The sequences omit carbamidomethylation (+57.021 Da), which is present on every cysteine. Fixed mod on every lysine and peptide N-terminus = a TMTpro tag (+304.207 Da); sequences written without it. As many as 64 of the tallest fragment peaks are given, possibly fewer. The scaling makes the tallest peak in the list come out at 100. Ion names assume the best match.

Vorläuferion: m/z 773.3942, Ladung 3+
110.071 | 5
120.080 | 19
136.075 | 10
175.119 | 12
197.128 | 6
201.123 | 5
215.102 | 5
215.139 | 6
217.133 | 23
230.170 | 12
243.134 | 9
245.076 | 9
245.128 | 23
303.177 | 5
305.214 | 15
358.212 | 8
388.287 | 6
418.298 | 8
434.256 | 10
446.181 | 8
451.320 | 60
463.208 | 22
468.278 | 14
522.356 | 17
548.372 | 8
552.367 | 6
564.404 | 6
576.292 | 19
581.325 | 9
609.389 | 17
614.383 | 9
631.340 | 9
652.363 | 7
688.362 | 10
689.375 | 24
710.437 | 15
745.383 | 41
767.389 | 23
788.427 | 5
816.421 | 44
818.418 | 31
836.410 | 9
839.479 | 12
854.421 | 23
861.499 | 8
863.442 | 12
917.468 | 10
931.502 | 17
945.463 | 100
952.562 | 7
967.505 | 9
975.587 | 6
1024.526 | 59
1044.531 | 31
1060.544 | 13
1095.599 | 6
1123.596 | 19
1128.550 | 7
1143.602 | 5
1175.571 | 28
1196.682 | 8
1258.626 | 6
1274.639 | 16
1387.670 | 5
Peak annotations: 175.119 -> y1 +R; 303.177 -> y2 +Q; 463.208 -> y3 +C; 576.292 -> y4 +L; 689.375 -> y5 +L; 818.418 -> y6 +E; 931.502 -> y7 +I; 1060.544 -> y8 +E; 1175.571 -> y9 +D; 1274.639 -> y10 +V; 468.278 -> b1 +Y; 631.340 -> b2 +Y; 688.362 -> b3 +G; 745.383 -> b4 +G; 816.421 -> b5 +A; 945.463 -> b6 +E; 1044.531 -> b7 +V; 1143.602 -> b8 +V; 1258.626 -> b9 +D; 1387.670 -> b10 +E; 446.181 -> y3-NH3; 788.427 -> a5; 917.468 -> a6; 767.389 -> parent-H2O+++; 215.102 -> int(VD); 215.139 -> int(EI-CO); 243.134 -> int(EI); 245.076 -> int(DE); 136.075 -> imm(Y); 305.214 -> intact tag
Proposed peptide: YYGGAEVVDEIELLCQR [0.99]
Mods: only the fixed ones
Monoisotopic mass: 2317.1585 Da
Precursor error: +1.0 ppm
Matched intensity: 54%
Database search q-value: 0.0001
Protein's organism: Mus musculus
Residues whose order the peaks leave open: none
Looks chimeric with: EFADSLGVPFLETSAK [z=3] - 451.320 -> y1; 522.356 -> y2; 581.325 -> b2; 609.389 -> y3; 652.363 -> b3; 710.437 -> y4; 839.479 -> y5; 854.421 -> b5; 952.562 -> y6; 967.505 -> b6; 1024.526 -> b7; 1123.596 -> b8; 1196.682 -> y8

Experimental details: In terms of species, the sample is from Mus musculus. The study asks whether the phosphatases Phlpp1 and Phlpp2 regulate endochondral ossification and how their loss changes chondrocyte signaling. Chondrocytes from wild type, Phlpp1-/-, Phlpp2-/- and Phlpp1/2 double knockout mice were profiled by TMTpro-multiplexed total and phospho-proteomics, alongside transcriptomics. The sample was digested using trypsin. Spectra from Orbitrap Fusion Lumos.